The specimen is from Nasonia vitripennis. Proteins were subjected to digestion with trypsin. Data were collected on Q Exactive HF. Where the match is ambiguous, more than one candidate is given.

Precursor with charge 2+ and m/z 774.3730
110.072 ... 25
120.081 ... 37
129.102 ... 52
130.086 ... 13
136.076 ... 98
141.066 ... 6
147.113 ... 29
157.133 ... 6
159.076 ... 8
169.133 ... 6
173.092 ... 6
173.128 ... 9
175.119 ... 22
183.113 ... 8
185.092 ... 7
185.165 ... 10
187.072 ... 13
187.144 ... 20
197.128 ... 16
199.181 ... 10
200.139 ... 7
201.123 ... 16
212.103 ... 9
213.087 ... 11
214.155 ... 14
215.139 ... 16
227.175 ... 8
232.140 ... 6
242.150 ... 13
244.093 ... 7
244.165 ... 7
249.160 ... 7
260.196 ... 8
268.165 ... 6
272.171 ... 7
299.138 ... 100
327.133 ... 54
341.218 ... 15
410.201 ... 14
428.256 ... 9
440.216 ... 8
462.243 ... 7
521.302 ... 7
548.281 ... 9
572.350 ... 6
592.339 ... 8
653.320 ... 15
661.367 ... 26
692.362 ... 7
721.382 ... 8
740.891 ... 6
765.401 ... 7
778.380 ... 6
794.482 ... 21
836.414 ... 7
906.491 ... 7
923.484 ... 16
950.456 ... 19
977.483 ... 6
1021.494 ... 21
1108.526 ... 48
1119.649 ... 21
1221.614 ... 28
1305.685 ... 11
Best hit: YYLSANDEANFLK (99%)
Modifications: none | Formula: C71H102N16O23 | Error: +0.7 ppm | Matched intensity: 57% | Bond coverage: 10 of 12
Assigned peaks: 147.113 [y1]; 260.196 [y2]; 521.302 [y4]; 592.339 [y5]; 721.382 [y6]; 836.414 [y7]; 950.456 [y8]; 1021.494 [y9]; 1108.526 [y10]; 1221.614 [y11]; 327.133 [b2]; 440.216 [b3]; 129.102 [y1-H2O]; 130.086 [y1-NH3]; 410.201 [y7-NH3(2+)]; 299.138 [a2]; 141.066 [SA-H2O internal]; 159.076 [SA internal]; 173.128 [LS-CO internal]; 183.113 [LS-H2O internal]; 201.123 [LS internal]; 120.081 [Imm-F]; 136.076 [Imm-Y]